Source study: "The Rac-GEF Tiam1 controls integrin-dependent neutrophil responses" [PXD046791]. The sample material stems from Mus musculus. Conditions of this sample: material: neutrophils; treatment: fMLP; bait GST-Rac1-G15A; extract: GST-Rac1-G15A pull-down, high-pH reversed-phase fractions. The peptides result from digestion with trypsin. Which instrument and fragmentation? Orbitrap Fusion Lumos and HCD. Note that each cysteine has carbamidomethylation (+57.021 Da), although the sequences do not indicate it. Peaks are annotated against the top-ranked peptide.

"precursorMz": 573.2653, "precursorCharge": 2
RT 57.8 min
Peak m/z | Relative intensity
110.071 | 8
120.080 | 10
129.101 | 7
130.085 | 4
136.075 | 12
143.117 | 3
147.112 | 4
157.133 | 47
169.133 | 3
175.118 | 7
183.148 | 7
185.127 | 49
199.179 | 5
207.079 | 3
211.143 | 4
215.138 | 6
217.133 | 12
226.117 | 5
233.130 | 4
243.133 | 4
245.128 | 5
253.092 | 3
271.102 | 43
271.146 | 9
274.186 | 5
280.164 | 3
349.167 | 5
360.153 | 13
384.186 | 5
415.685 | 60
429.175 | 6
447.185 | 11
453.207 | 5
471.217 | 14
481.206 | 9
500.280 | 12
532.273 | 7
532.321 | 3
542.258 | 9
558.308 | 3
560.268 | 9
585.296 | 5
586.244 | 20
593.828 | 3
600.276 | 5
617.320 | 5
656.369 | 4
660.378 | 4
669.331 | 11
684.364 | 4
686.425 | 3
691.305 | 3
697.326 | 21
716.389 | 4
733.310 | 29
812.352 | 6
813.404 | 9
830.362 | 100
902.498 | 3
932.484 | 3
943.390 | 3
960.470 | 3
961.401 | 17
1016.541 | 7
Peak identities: 271.102 y2 +HD, 384.186 y3 +L, 471.217 y4 +S, 586.244 y5 +D, 733.310 y6 +F, 830.362 y7 +P, 415.685 y7(2+), 961.401 y8 +M, 481.206 y8(2+), 185.127 b2 +AL, 253.092 y2-H2O, 453.207 y4-H2O, 812.352 y7-H2O, 943.390 y8-H2O, 157.133 a2, 217.133 int(PF-CO), 245.128 int(PF), 360.153 int(PFD), 447.185 int(PFDS), 560.268 int(PFDSL), 697.326 int(PFDSLH), 110.071 imm. H, 120.080 imm. F
Likeliest peptide: ALMPFDSLHD
Estimated confidence: very high
PTMs: none | Molecular formula: C51H76N12O16S | Precursor mass error: -5.4 ppm | Share of listed intensity explained: 70% | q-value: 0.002 | Organism: Mus musculus | Neutral mass: 1144.516 Da | Peptide ends: one end was not made by the enzyme | Order not shown by the fragments: A1-L2, H9-D10